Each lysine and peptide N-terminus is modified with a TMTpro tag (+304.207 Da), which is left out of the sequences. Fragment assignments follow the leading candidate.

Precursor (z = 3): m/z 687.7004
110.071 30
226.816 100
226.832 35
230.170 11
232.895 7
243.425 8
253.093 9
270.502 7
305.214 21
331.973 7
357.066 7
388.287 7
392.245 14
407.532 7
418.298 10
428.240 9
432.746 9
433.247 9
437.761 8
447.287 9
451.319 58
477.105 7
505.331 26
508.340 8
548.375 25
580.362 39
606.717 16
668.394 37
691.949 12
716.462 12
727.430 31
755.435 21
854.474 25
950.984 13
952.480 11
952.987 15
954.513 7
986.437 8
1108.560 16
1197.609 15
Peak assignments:
| m/z | ion |
|---|---|
| 451.319 | y1+ +K |
| 580.362 | y2+ +E |
| 727.430 | y3+ +F |
| 432.746 | y4++ +H |
| 1108.560 | y6+ +ED |
| 392.245 | b1+ +S |
| 505.331 | b2+ +I |
| 668.394 | b3+ +Y |
| 854.474 | b4+ +W |
| 1197.609 | b7+ +VED |
| 253.093 | internal-DH |
| 110.071 | Imm-H |
| 305.214 | cleaved tag |
| 433.247 | y4++ M+1 |
Likeliest peptide: SIYWVEDHFEK
Confidence: secure, 99%
Modified residues: only the fixed ones
Error: -3.4 ppm
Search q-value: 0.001
Protein match: Chloride channel protein (eriC3, Q6MKL0)
Observed mass: 2060.079 Da

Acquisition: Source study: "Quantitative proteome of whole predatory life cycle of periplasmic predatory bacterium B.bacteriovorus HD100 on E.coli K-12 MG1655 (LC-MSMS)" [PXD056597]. The sample is from Bdellovibrio bacteriovorus HD100. Experimental condition: strain: HD100 and K-12 MG1655; material: cell pellet; genotype: wild type; medium: Ca/HEPES buffer. Protein cleavage by trypsin. The instrument was Orbitrap Fusion Lumos.